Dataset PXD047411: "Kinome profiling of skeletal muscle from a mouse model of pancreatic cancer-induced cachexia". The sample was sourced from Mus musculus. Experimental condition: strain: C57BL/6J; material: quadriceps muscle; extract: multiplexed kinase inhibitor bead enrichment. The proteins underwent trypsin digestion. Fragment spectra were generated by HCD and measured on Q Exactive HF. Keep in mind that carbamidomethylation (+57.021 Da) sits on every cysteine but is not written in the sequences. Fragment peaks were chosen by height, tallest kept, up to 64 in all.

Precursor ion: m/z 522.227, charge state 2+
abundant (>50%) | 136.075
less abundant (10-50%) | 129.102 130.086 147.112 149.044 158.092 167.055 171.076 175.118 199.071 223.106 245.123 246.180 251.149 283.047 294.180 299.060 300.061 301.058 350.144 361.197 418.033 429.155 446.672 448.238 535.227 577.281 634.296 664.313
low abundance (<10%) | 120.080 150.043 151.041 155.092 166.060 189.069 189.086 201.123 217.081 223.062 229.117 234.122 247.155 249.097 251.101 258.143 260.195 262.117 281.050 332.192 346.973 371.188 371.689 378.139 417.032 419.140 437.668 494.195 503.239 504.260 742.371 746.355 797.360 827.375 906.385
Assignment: ESYSESDVK - very strong
Elemental formula: C43H66N10O20; Monoisotopic mass: 1042.4455 Da; Share of listed intensity explained: 38%; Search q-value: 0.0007; Protein: Obscurin (Obscn, A2AAJ9); Position in protein: 8679-8687; Neutral mass: 1042.439 Da
Annotation: y1-H2O = 129.102; y1-NH3 = 130.086; imm Y = 136.075; y1 = 147.112; a2 = 189.086; b2-H2O = 199.071; b2 = 217.081; y2 = 246.180; internal SESD = 419.140; y4 = 448.238; y5 = 577.281; y6 = 664.313; y7 = 827.375